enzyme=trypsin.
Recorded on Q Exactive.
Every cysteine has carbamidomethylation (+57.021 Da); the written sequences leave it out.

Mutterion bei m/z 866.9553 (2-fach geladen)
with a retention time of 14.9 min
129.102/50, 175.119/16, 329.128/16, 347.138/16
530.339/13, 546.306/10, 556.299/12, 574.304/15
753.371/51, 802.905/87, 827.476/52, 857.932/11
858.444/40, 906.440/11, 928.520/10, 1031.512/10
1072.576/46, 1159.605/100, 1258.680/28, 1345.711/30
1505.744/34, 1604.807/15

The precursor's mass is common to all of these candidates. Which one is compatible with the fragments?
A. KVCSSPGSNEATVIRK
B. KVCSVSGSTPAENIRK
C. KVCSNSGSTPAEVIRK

The answer is B. Count of matched b and y ions: 6 for A, 13 for B and 6 for C.

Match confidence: 0.99
Explained peaks: 129.10 = y1-H2O | 329.13 = int. VCS-H2O | 347.14 = int. VCS | 530.34 = y4 | 546.31 = a5 | 556.30 = b5-H2O | 574.30 = b5 | 753.37 = y14^2 | 802.91 = y15^2 | 827.48 = y7 | 858.44 = prec-NH3^2 | 906.44 = b9 | 928.52 = y8 | 1072.58 = y10 | 1159.61 = y11 | 1258.68 = y12 | 1345.71 = y13 | 1505.74 = y14 | 1604.81 = y15